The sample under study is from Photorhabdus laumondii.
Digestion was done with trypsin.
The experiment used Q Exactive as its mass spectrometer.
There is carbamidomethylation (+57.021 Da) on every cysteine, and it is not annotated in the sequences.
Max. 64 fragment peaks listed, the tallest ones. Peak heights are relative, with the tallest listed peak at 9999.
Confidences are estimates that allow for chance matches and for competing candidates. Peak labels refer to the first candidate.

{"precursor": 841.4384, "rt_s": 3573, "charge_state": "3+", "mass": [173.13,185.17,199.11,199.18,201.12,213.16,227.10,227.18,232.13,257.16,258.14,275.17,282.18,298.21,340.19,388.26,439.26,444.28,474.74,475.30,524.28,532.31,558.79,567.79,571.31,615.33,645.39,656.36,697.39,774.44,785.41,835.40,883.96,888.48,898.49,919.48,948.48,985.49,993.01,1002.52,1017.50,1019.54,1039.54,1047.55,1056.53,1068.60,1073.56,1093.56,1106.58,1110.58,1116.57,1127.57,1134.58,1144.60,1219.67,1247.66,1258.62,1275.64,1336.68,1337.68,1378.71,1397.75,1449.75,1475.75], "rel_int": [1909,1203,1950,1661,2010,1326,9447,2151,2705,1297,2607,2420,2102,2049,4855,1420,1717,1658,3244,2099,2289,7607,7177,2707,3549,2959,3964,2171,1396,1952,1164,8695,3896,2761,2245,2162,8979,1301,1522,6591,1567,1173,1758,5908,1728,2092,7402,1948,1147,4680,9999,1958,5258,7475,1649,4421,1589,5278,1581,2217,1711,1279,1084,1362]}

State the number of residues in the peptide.
Peptide length = 23 residues.

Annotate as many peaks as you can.
275.17 (y2); 388.26 (y3); 532.31 (y5); 645.39 (y6); 774.44 (y7); 888.48 (y8); 1002.52 (y9); 1073.56 (y10); 1144.60 (y11); 1275.64 (y12); 1475.75 (y14); 835.40 (b7); 948.48 (b8); 474.74 (b8++); 1047.55 (b9); 524.28 (b9++); 1134.58 (b10); 567.79 (b10++); 1247.66 (b11); 1378.71 (b12); 1449.75 (b13); 257.16 (y2-H2O); 258.14 (y2-NH3); 985.49 (y9-NH3); 1056.53 (y10-NH3); 1127.57 (y11-NH3); 1258.62 (y12-NH3); 1116.57 (b10-H2O); 558.79 (b10-H2O++); 615.33 (b11-H2O++); 1019.54 (a9); 1106.58 (a10); 1219.67 (a11); 173.13 (SI-CO internal); 185.17 (LV-CO internal); 201.12 (SI internal); 213.16 (LV internal)

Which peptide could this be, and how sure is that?
AIRDDTYLVSIMAANNEIGSIQK - 0.99

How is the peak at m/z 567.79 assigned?
That peak, m/z 567.79, is b10++: the first 10 residues (AIRDDTYLVS), charge 2+.

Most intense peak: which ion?
m/z 1116.57 is labelled b10-H2O, which refers to the first 10 residues (AIRDDTYLVS), charge 1+ after loss of water.

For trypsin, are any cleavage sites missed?
The enzyme failed to cut after R3, giving a count of 1.